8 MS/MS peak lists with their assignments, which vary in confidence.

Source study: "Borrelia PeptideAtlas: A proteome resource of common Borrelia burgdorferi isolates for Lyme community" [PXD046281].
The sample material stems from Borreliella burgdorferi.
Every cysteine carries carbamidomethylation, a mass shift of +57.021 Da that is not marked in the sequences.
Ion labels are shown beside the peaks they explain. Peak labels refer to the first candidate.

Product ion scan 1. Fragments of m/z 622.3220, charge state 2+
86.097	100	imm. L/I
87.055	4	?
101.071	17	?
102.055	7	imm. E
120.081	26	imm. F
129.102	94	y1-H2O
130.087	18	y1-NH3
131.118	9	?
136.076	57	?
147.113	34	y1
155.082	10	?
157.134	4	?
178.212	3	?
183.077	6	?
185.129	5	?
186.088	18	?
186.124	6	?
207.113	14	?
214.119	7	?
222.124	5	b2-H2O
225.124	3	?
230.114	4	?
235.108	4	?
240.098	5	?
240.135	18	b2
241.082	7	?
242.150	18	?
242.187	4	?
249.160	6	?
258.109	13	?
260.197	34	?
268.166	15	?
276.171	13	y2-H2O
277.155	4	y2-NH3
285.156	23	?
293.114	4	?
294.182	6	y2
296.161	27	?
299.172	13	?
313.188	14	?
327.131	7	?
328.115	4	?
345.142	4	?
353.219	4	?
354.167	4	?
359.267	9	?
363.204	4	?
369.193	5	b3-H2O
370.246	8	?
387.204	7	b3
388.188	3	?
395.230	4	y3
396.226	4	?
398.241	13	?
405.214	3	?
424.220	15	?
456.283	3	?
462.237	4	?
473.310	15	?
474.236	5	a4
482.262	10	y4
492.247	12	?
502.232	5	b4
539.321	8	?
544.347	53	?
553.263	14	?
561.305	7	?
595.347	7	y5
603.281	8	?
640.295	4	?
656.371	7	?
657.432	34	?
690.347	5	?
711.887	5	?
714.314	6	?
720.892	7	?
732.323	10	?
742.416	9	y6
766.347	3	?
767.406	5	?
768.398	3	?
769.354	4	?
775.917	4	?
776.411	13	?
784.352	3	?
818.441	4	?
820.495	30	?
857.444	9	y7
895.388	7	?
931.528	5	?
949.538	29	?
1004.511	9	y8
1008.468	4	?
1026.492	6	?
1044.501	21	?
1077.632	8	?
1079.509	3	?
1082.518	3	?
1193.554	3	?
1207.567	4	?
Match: [Glu->pyro-Glu]-EKFDFLSTFK
ID confidence: secure
Formula: C61H86N12O16; Measured neutral mass: 1242.629 Da; Order not shown by the fragments: E1-K2

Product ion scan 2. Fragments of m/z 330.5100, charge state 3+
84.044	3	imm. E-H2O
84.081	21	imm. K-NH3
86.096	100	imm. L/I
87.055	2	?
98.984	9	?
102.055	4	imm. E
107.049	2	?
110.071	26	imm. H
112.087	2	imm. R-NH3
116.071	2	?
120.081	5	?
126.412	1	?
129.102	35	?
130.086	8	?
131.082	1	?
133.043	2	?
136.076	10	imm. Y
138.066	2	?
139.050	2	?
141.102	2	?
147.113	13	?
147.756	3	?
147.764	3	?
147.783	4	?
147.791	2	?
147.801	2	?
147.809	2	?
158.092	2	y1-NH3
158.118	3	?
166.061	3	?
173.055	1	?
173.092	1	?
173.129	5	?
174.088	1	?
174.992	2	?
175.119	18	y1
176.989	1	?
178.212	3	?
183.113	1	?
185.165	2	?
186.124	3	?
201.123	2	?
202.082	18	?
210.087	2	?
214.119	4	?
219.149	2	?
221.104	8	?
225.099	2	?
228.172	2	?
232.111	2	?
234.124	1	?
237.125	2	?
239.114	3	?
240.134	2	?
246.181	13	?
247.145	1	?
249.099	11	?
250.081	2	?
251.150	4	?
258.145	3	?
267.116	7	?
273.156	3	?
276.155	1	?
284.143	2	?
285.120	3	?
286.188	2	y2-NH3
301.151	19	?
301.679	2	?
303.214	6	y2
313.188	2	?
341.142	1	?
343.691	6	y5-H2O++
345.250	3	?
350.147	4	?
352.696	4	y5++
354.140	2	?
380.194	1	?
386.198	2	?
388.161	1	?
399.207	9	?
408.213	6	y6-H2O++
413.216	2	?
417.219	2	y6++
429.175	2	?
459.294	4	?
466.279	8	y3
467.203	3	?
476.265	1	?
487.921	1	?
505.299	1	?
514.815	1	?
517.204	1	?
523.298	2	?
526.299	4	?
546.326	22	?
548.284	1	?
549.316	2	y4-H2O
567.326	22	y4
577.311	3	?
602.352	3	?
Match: [Acetyl]-LEHTYKR picked at isotope +1
ID confidence: probable
Formula: C44H69N13O13; Measured neutral mass: 988.508 Da (M+1 peak); Order not shown by the fragments: none

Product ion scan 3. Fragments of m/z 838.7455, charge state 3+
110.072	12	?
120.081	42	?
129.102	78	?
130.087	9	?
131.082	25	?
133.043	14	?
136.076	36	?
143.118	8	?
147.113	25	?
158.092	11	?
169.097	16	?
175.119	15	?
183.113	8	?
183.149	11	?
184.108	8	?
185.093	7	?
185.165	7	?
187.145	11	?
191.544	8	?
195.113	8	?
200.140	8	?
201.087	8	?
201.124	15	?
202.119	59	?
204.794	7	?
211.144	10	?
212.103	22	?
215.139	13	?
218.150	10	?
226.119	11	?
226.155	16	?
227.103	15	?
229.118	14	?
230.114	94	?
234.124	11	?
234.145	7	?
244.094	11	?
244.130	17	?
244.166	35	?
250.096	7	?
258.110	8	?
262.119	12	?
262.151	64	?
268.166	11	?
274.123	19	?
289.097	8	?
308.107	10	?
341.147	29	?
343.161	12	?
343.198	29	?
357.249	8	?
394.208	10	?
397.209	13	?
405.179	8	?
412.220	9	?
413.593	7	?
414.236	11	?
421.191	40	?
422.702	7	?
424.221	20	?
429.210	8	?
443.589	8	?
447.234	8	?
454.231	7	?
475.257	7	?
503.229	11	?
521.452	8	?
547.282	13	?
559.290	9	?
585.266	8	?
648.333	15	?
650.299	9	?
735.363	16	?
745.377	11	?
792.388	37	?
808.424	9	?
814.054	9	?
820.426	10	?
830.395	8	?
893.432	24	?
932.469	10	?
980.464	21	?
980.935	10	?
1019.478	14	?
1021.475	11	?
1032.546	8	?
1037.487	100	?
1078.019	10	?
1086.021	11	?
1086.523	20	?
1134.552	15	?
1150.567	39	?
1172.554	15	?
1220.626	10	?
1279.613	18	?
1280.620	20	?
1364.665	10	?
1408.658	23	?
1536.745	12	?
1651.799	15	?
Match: no confident match
Measured neutral mass: 2513.215 Da

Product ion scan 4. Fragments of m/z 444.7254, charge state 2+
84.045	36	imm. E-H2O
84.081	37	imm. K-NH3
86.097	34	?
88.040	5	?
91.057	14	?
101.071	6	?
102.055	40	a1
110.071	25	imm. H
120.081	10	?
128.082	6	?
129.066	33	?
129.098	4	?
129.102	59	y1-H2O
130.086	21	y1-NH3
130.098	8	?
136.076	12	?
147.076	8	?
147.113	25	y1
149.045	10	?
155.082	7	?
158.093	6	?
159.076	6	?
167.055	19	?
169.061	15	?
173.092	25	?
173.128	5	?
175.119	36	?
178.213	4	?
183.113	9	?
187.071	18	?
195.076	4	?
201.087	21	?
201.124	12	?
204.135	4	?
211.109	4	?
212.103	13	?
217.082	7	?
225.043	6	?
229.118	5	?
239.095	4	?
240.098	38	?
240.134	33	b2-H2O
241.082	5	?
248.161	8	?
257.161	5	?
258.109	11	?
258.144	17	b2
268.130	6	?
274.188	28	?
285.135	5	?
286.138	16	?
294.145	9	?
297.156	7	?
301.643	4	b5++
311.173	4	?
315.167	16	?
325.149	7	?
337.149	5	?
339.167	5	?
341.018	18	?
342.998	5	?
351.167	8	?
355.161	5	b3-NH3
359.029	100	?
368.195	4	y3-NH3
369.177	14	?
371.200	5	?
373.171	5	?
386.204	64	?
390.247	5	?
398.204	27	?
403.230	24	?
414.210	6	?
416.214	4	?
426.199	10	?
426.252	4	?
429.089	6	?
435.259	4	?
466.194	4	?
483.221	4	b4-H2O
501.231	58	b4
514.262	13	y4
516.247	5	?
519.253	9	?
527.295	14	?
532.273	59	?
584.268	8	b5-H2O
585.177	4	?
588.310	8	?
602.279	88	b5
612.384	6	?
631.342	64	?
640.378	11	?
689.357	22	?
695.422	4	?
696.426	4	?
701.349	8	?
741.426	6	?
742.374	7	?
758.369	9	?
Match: [Acetyl]-SKNETHK picked at isotope +3
ID confidence: probable
Formula: C36H60N12O14; Measured neutral mass: 887.436 Da (M+3 peak); Order not shown by the fragments: S1-K2

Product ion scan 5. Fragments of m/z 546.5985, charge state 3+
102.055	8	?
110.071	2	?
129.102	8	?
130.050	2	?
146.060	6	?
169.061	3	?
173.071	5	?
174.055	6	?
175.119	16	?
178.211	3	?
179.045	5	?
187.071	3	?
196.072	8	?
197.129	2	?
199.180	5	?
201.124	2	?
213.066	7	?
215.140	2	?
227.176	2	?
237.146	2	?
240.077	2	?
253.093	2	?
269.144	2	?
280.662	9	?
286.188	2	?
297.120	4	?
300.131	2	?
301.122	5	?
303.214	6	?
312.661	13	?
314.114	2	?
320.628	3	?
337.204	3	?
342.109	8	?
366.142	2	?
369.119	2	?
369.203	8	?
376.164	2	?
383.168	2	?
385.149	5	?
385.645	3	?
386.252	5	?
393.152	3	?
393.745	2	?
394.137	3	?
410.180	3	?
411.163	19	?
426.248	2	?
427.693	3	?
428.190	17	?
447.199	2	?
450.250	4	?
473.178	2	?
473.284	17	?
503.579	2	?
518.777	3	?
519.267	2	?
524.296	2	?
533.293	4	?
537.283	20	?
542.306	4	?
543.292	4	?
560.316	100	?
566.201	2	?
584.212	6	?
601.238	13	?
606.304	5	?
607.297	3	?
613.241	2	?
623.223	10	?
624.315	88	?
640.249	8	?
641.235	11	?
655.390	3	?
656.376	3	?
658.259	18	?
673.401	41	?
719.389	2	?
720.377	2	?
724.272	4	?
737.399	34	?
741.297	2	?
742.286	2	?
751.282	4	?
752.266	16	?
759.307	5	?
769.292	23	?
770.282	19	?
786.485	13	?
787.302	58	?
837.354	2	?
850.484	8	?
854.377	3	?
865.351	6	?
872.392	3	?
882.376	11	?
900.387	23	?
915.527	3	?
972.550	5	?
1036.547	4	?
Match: no confident match
Measured neutral mass: 1636.774 Da

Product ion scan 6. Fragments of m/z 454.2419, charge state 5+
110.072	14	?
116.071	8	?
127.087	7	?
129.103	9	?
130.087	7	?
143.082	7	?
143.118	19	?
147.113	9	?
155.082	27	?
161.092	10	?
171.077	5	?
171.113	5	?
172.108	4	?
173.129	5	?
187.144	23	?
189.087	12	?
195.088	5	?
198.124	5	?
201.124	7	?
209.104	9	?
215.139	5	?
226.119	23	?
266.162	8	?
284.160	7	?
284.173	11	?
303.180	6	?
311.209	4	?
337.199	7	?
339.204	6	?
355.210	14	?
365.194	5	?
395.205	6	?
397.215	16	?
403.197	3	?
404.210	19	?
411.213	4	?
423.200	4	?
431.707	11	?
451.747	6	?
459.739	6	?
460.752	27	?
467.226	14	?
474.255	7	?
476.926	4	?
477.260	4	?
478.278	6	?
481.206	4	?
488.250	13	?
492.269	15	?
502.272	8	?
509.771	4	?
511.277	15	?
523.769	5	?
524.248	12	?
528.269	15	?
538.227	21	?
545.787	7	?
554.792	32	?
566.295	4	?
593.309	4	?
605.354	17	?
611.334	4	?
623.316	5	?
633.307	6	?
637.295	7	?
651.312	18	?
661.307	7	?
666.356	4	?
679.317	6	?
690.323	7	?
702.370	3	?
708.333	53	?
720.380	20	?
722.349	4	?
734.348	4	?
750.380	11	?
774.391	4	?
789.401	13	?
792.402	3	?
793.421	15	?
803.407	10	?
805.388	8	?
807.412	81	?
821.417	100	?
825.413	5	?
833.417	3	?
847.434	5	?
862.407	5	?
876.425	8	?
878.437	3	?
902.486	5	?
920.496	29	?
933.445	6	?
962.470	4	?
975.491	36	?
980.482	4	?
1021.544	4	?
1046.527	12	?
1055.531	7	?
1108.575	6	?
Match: unidentified
Measured neutral mass: 2266.173 Da

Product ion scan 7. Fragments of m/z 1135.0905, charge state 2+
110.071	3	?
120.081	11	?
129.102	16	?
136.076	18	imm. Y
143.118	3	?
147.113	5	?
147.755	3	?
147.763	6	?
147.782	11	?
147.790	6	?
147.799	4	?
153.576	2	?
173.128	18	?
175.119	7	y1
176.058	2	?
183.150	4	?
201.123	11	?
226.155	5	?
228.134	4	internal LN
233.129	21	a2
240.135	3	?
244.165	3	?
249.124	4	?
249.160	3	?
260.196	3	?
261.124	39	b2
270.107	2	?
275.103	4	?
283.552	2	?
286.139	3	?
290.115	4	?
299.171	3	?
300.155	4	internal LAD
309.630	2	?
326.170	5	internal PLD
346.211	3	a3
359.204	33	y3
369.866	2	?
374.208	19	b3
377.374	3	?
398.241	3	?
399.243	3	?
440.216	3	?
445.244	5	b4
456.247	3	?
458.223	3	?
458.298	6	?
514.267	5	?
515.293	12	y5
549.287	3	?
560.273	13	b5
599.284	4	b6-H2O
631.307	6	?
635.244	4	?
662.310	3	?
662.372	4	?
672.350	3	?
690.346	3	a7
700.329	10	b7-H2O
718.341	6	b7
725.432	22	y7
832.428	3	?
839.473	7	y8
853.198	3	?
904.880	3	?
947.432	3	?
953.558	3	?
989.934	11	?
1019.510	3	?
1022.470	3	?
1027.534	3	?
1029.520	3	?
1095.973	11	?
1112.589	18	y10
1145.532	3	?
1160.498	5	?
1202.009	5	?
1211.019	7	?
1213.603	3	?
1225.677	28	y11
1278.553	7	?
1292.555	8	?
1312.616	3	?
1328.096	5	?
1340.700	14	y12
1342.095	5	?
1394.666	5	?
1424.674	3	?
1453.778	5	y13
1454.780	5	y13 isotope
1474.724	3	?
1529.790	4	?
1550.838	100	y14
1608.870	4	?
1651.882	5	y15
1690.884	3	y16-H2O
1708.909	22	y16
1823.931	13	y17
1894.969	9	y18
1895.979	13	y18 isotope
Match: PYLADGTPLDICLNPLGVPSR picked at isotope +1
ID confidence: secure
Formula: C101H162N26O31S; Measured neutral mass: 2268.166 Da (M+1 peak); Order not shown by the fragments: P1-Y2, C12-L13, P15-L16, G17-V18, P19-S20

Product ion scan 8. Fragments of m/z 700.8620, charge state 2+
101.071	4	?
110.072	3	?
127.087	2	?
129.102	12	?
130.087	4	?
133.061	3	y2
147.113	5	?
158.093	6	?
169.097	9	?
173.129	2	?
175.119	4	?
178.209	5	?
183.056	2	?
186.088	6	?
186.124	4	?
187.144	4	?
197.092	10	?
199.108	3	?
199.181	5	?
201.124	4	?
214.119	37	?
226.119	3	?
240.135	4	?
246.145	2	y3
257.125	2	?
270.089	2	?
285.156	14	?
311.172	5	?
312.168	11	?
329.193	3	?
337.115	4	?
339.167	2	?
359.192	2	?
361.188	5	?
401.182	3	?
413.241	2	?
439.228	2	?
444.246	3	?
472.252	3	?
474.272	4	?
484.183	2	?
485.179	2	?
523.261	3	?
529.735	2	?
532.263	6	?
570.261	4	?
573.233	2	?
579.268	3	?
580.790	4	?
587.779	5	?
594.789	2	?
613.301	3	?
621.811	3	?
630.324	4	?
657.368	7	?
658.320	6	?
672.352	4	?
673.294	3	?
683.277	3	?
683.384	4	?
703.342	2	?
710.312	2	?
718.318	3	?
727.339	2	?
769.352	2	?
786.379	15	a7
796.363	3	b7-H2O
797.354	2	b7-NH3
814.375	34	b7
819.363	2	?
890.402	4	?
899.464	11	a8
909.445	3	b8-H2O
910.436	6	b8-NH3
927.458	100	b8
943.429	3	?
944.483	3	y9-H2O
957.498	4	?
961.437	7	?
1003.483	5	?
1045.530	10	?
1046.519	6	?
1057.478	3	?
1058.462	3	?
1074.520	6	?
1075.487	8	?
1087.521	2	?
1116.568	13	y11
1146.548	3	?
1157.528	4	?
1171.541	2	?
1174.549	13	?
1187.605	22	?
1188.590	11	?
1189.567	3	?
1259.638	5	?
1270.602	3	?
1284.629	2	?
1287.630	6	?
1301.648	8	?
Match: [Acetyl]-EIPGNNFILDLGG
ID confidence: probable
Formula: C63H97N15O21; Measured neutral mass: 1399.709 Da; Order not shown by the fragments: E1-I2, P3-F7, L9-D10